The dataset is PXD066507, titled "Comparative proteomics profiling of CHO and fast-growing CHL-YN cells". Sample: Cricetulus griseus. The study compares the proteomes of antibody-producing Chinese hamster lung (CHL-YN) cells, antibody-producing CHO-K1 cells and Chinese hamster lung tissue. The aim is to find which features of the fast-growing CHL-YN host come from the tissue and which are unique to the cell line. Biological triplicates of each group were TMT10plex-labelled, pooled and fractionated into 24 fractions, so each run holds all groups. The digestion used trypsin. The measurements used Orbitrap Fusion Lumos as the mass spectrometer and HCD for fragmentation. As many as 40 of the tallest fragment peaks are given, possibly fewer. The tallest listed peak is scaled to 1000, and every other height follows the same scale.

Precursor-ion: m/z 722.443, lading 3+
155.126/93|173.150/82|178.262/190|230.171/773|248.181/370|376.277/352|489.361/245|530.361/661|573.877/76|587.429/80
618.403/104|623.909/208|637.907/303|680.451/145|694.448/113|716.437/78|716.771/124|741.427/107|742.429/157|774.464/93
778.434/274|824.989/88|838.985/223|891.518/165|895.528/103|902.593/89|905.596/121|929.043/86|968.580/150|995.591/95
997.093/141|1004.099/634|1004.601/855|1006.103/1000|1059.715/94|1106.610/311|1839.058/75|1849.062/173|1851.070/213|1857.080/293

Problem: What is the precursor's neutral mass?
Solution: The m/z less the proton mass (1.00728), all multiplied by 3, is 2164.307 Da.

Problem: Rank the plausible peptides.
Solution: (tmt)-K(tmt)K(tmt)DSQIC(cam)ELK(tmt) (confidence 0.99)

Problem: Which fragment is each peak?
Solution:
mz,ion
230.171,cleaved tag
530.361,b3^2+
376.277,y1
1106.610,y7
637.907,b5^2+
778.434,y4
489.361,y2
838.985,b8^2+
891.518,y5
716.771,parent-NH3^3+
694.448,b6^2+
618.403,y3
895.528,b9^2+
1059.715,b3
774.464,b7^2+
587.429,b1
716.437,parent-H2O^3+
573.877,b4^2+

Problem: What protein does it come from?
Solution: Mesencephalic astrocyte-derived neurotrophic factor (I79_006608, G3H8A8), residues 146 to 155 (other genes whose proteins hold it: 1).

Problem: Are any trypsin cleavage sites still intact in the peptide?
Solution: 2 missed, following K1 and K2.

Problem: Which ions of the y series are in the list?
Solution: y1, y2, y3, y4, y5 and y7.

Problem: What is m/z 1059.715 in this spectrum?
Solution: The peak at m/z 1059.715 comes from b3, that is, the first 3 residues (KKD), charge 1+.